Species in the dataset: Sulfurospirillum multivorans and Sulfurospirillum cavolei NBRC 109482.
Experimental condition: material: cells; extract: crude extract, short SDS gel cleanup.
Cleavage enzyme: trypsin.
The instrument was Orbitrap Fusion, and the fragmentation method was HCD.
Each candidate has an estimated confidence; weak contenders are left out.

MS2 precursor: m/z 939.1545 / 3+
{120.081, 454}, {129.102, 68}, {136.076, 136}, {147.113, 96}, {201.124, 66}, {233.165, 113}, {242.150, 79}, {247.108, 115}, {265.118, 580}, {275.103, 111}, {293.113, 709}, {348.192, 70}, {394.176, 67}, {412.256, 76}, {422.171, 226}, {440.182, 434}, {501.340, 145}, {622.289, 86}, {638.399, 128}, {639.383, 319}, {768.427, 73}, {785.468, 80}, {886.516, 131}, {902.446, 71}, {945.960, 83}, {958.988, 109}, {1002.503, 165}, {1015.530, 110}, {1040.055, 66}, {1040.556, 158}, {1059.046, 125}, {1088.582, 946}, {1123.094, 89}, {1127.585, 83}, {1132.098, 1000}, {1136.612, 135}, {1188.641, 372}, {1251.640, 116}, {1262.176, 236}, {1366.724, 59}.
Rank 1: EYFISPGFRPSLAVDSYTFHGALIK
Conf.: 99%
Mods: none
Calculated monoisotopic mass: 2814.4381 Da
Error: +1.3 ppm
Explained intensity: 80%
Cleavages seen: 12 of 24
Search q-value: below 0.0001
Taxon: Sulfurospirillum multivorans
Residues whose order the peaks leave open: E1-Y2, G7-V14, S16-Y17, G21-I24
Fragment ions: 147.113 is y1, 501.340 is y5, 638.399 is y6, 785.468 is y7, 886.516 is y8, 1136.612 is y10, 1251.640 is y11, 1040.055 is y19 2+, 1088.582 is y20 2+, 1132.098 is y21 2+, 1188.641 is y22 2+, 1262.176 is y23 2+, 293.113 is b2, 440.182 is b3, 129.102 is y1-H2O, 1123.094 is y21-H2O 2+, 275.103 is b2-H2O, 422.171 is b3-H2O, 622.289 is b5-H2O, 265.118 is a2, 201.124 is IS internal, 348.192 is FIS internal, 120.081 is Imm-F, 136.076 is Imm-Y, 1040.556 is y19 2+ isotope
Apparently also in the isolation window: AGIVAVEDALGIEPPLNAK (2+), giving 242.150 is b3, 412.256 is b5, 639.383 is y6, 768.427 is y7, 1366.724 is y13